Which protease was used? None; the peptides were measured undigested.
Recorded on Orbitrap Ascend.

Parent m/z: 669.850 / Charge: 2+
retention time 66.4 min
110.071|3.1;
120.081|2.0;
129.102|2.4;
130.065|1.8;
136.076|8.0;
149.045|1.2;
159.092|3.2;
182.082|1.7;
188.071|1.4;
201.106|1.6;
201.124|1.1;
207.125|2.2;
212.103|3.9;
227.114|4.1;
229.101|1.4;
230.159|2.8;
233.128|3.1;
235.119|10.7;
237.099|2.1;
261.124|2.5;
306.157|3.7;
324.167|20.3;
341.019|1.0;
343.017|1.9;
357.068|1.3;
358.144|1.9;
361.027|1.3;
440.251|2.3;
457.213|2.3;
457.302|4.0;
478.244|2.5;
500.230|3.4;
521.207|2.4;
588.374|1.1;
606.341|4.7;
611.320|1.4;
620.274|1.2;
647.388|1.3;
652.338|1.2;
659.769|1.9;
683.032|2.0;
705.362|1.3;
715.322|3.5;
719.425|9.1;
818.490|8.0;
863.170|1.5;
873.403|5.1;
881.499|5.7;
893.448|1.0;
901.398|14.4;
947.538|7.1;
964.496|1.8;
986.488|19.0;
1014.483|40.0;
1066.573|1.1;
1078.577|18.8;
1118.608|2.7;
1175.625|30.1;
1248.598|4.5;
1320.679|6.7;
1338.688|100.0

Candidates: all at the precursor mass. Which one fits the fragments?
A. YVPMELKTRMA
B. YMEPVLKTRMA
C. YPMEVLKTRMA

C, sequence YPMEVLKTRMA.

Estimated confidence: very high, 99%
Ions assigned: 136.08: immonium Y, 233.13: a2+, 261.12: b2+, 358.14: internal PME, 457.21: internal PMEV, 478.24: y4+, 521.21: b4+, 606.34: y5+, 620.27: b5+, 719.43: y6+, 818.49: y7+, 947.54: y8+, 1078.58: y9+, 1118.61: b9+, 1175.63: y10+, 1338.69: p+